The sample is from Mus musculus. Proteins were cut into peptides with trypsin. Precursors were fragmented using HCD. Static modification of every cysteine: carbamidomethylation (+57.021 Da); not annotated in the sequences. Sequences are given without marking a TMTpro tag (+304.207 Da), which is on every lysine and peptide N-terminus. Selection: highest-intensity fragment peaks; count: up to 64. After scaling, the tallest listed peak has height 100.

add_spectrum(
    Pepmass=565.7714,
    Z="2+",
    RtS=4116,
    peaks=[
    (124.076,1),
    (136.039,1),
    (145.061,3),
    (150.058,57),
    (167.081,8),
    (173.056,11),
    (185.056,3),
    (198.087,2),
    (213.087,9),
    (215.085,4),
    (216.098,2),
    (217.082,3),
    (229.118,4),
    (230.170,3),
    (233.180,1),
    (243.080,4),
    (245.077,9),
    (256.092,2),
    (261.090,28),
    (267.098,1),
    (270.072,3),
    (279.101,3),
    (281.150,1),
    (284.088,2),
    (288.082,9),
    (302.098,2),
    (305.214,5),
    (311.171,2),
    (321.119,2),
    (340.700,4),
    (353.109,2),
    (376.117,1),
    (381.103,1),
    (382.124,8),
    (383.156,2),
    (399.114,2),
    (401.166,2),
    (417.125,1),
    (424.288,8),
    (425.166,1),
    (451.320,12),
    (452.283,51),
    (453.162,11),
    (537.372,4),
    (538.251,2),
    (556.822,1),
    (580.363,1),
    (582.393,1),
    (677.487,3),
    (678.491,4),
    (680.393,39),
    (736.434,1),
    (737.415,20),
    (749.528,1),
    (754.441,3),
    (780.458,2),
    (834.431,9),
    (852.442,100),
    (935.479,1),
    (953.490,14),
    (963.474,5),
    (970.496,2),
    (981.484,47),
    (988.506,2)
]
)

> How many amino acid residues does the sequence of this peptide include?
Length: 7 residues.

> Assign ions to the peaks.
y1 150.058, y2 279.101, b1 452.283, b3 680.393, b4 737.415, b5 852.442, b6 981.484, y2-H2O 261.090, y3-H2O 376.117, b5-H2O 834.431, b6-H2O 963.474, a1 424.288, a2 537.372, a6 953.490, int. DG-CO 145.061, int. DG 173.056, int. DE-CO 217.082, int. LD 229.118, int. DE 245.077, int. GDE-H2O 284.088, int. DGD 288.082, int. GDE 302.098, int. LDGD 401.166, int. DGDE 417.125, whole tag 305.214

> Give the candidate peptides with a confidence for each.
FLDGDEM, probability 95%

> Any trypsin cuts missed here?
No missed cleavages.